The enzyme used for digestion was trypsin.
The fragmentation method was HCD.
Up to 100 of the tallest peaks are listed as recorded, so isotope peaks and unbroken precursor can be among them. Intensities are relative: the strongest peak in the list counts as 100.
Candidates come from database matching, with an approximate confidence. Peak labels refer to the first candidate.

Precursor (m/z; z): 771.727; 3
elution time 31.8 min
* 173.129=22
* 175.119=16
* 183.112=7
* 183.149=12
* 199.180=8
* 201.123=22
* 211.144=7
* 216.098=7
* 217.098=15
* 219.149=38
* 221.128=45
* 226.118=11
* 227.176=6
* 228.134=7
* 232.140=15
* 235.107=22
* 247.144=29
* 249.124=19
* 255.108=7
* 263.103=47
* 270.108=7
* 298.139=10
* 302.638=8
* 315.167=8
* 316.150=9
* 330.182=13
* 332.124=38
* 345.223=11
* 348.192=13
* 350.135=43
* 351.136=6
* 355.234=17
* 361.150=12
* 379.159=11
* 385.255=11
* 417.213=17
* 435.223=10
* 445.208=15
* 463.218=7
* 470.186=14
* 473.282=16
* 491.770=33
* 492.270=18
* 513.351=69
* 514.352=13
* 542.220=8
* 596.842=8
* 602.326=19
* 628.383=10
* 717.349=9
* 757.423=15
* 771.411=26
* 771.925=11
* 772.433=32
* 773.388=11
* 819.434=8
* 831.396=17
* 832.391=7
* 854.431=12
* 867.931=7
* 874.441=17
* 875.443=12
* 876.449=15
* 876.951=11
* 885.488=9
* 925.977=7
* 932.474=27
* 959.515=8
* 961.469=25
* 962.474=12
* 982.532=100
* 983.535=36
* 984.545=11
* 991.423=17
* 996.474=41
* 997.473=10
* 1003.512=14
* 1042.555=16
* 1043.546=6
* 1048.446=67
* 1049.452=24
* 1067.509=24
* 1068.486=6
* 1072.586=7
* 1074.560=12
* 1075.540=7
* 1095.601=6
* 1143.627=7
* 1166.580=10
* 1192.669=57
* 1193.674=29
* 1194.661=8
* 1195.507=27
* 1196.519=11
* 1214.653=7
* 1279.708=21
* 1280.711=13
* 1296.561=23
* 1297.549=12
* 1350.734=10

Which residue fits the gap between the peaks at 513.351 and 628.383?
The gap amounts to 115.032; the matching residue is aspartate (D) at residue mass 115.027.

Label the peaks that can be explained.
y4 (513.35); y5 (628.38); y6 (757.42); y7 (885.49); y8 (982.53); y8++ (491.77); y9 (1095.60); y10 (1192.67); y10++ (596.84); y11 (1279.71); y12 (1350.73); y15++ (819.43); y16++ (876.45); y17++ (925.98); b2 (263.10); b3 (350.14); b4 (463.22); y16-NH3++ (867.93); y20-H2O++ (1074.56); b3-H2O (332.12); b4-H2O (445.21); b20-NH3++ (1075.54); a2 (235.11); a4 (435.22); internal DSL-H2O (298.14); internal DSL (316.15); internal PQED (470.19); b3 13C (351.14); y8++ 13C (492.27); y4 13C (514.35); y16++ 13C (876.95); y8 13C (983.54); y8 13C2 (984.55); y10 13C (1193.67); y11 13C (1280.71)

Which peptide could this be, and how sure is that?
FDSLVNGTEASPLPQEDPIRK
Confidence: 99%

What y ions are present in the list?
y4, y5, y6, y7, y8, y9, y10, y11, y12, y15, y16 and y17.

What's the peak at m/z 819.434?
m/z 819.434 = y15++; the last 15 residues (GTEASPLPQEDPIRK), charge 2+.